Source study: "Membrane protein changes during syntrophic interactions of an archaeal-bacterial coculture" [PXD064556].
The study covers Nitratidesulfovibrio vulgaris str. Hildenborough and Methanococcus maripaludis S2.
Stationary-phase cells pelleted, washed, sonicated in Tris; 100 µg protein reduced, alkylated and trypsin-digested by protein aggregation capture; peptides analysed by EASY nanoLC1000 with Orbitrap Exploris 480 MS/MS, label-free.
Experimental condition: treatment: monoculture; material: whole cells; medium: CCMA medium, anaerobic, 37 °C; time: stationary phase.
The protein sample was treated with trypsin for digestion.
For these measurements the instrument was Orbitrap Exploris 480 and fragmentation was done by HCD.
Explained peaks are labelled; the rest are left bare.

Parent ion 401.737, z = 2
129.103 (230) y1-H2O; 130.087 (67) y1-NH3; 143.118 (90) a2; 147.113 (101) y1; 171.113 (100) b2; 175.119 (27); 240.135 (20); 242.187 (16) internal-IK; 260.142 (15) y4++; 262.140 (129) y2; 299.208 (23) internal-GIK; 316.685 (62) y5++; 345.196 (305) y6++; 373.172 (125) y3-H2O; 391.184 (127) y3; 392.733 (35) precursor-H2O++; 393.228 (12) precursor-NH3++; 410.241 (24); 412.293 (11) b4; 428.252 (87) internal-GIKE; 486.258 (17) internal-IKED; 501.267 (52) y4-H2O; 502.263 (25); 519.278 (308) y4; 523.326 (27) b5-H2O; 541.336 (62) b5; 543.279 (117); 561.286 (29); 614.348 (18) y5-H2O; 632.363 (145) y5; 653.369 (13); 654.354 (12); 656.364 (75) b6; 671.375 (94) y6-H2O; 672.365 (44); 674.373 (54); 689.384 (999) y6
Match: IGIKEDK
ID confidence: secure
Competing matches: nothing close
PTMs: none | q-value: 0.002 | Organism: Methanococcus maripaludis | Precursor neutral mass: 801.459 Da | Order not fixed by the main ion series: none